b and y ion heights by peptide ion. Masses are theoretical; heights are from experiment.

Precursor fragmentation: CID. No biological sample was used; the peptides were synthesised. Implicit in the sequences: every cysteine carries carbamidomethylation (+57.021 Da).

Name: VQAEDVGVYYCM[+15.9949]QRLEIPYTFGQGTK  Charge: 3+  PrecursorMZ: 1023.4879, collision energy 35
-----
(299.171 1) (b3)
(428.214 2) (b4)
(490.262 1) (y5)
(543.241 5) (b5)
(637.330 2) (y6)
(642.309 6) (b6)
(699.331 4) (b7)
(738.378 2) (y7)
(755.407 4) (y13++)
(798.399 10) (b8)
(819.436 3) (y14++)
(858.379 3) (b14++)
(892.954 3) (y15++)
(901.441 2) (y8)
(914.921 6) (b15++)
(961.463 5) (b9)
(972.969 16) (y16++)
(979.443 11) (b16++)
(998.494 37) (y9)
(1035.985 2) (b17++)
(1054.501 23) (y17++)
(1111.578 9) (y10)
(1124.526 3) (b10)
(1136.032 67) (y18++)
(1185.567 16) (y19++)
(1214.077 100) (y20++)
(1216.567 6) (b20++)
(1240.621 5) (y11)
(1263.611 20) (y21++)
(1284.557 1) (b11)
(1290.101 3) (b21++)
(1321.125 22) (y22++)
(1353.705 4) (y12)
(1385.646 18) (y23++)
(1421.165 79) (y24++)
(1431.592 1) (b12)
-----

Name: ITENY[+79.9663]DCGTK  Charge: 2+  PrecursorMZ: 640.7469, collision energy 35
-----
(215.139 12) (b2)
(248.160 2) (y2)
(305.182 9) (y3)
(344.182 2) (b3)
(458.225 5) (b4)
(465.213 27) (y4)
(469.160 7) (y7++)
(533.681 36) (y8++)
(580.240 24) (y5)
(584.205 100) (y9++)
(701.254 8) (b5)
(816.281 13) (b6)
(823.269 25) (y6)
(937.312 56) (y7)
(976.312 2) (b7)
(1033.333 2) (b8)
(1066.355 22) (y8)
(1134.381 3) (b9)
(1167.402 11) (y9)
-----

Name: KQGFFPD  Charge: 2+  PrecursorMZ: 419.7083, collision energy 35
-----
(231.098 89) (y2)
(257.161 2) (b2)
(314.182 1) (b3)
(353.190 20) (b6++)
(378.166 19) (y3)
(461.251 18) (b4)
(582.256 4) (y5)
(608.319 100) (b5)
-----

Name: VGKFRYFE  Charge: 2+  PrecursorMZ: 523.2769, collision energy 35
-----
(157.097 1) (b2)
(285.192 4) (b3)
(295.129 9) (y2)
(376.216 2) (b6++)
(381.184 1) (y5++)
(432.261 9) (b4)
(445.232 69) (y6++)
(449.750 37) (b7++)
(458.192 12) (y3)
(473.743 100) (y7++)
(588.362 7) (b5)
(614.293 19) (y4)
(751.425 9) (b6)
(761.362 69) (y5)
(889.457 6) (y6)
(898.493 11) (b7)
(946.478 10) (y7)
-----

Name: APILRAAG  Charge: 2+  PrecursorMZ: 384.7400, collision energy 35
-----
(147.076 1) (y2)
(169.097 16) (b2)
(276.187 1) (b5++)
(282.181 10) (b3)
(300.695 21) (y6++)
(311.705 5) (b6++)
(347.224 45) (b7++)
(349.221 100) (y7++)
(374.215 13) (y4)
(395.265 3) (b4)
(487.299 40) (y5)
(551.366 4) (b5)
(600.383 50) (y6)
(622.404 4) (b6)
(697.436 4) (y7)
-----

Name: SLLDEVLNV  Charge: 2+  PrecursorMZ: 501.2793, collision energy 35
-----
(201.123 14) (b2)
(232.129 68) (y2)
(314.207 14) (b3)
(345.213 100) (y3)
(429.234 46) (b4)
(444.282 97) (y4)
(558.277 72) (b5)
(573.324 18) (y5)
(657.345 96) (b6)
(688.351 11) (y6)
(770.429 88) (b7)
(801.435 32) (y7)
(884.472 86) (b8)
-----

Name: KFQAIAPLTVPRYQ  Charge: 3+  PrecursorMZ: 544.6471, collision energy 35
-----
(282.150 10) (y4++)
(294.679 2) (b5++)
(331.685 3) (y5++)
(378.724 5) (b7++)
(382.208 2) (y6++)
(435.266 4) (b8++)
(466.241 1) (y3)
(475.266 2) (b4)
(485.790 13) (b9++)
(487.277 15) (y8++)
(522.795 10) (y9++)
(535.324 4) (b10++)
(563.294 100) (y4)
(588.350 31) (b5)
(659.388 13) (b6)
(662.362 7) (y5)
(743.432 12) (b13++)
(752.420 2) (y13++)
(763.410 8) (y6)
(869.524 4) (b8)
(970.572 5) (b9)
(1069.641 3) (b10)
-----

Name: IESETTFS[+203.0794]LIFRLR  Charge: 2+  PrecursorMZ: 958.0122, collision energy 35
-----
(288.203 2) (y2)
(444.304 3) (y3)
(591.373 2) (y4)
(627.864 16) (y8++)
(661.304 1) (b6)
(704.457 3) (y5)
(728.912 20) (y10++)
(793.433 2) (y11++)
(808.372 6) (b7)
(814.414 4) (b12++)
(817.541 4) (y6)
(836.949 100) (y12++)
(901.470 4) (y13++)
(1254.720 1) (y8)
(1627.821 3) (b12)
(1740.905 7) (b13)
-----

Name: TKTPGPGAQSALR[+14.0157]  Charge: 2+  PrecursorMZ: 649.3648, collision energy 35
-----
(230.150 16) (b2)
(331.198 17) (b3)
(407.233 14) (y8++)
(435.743 6) (y9++)
(460.288 2) (y4)
(484.270 75) (y10++)
(534.793 51) (y11++)
(588.346 4) (y5)
(598.841 2) (y12++)
(639.346 8) (b7)
(659.383 1) (y6)
(716.405 2) (y7)
(813.458 10) (y8)
(870.479 7) (y9)
(967.532 100) (y10)
(1068.580 24) (y11)
(1109.595 2) (b12)
-----

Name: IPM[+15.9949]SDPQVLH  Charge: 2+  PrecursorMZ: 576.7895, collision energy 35
-----
(211.144 2) (b2)
(269.161 4) (y2)
(358.180 1) (b3)
(368.229 4) (y3)
(445.212 3) (b4)
(471.721 7) (y8++)
(496.288 4) (y4)
(520.247 100) (y9++)
(560.238 28) (b5)
(593.341 32) (y5)
(708.367 2) (y6)
(785.350 2) (b7)
(795.400 6) (y7)
(884.418 8) (b8)
(942.435 7) (y8)
(997.502 13) (b9)
-----

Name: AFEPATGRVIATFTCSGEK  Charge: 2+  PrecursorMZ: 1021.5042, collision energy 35
-----
(420.209 7) (y4)
(580.240 7) (y5)
(617.293 10) (b6)
(681.287 17) (y6)
(713.361 7) (y13++)
(731.888 7) (b14++)
(763.885 10) (y14++)
(799.404 7) (y15++)
(828.356 31) (y7)
(830.416 7) (b8)
(847.930 100) (y16++)
(883.930 7) (b17++)
(912.451 17) (y17++)
(929.403 21) (y8)
(948.451 24) (b18++)
(985.986 10) (y18++)
(1000.440 38) (y9)
(1042.568 21) (b10)
(1113.525 24) (y10)
(1212.593 7) (y11)
(1214.653 24) (b12)
(1361.721 14) (b13)
(1425.715 7) (y13)
(1462.769 7) (b14)
(1526.763 3) (y14)
(1622.800 7) (b15)
(1694.853 7) (y16)
(1709.832 7) (b16)
(1766.853 7) (b17)
(1895.896 3) (b18)
-----

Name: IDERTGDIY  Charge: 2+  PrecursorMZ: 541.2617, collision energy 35
-----
(182.081 32) (y1)
(229.118 10) (b2)
(295.165 16) (y2)
(358.161 2) (b3)
(394.183 11) (b7++)
(410.192 2) (y3)
(427.206 2) (y7++)
(450.725 40) (b8++)
(467.214 2) (y4)
(484.720 2) (y8++)
(514.262 100) (b4)
(568.261 9) (y5)
(615.310 4) (b5)
(672.331 7) (b6)
(724.362 6) (y6)
(787.358 52) (b7)
(853.405 17) (y7)
(900.442 93) (b8)
(968.432 8) (y8)
-----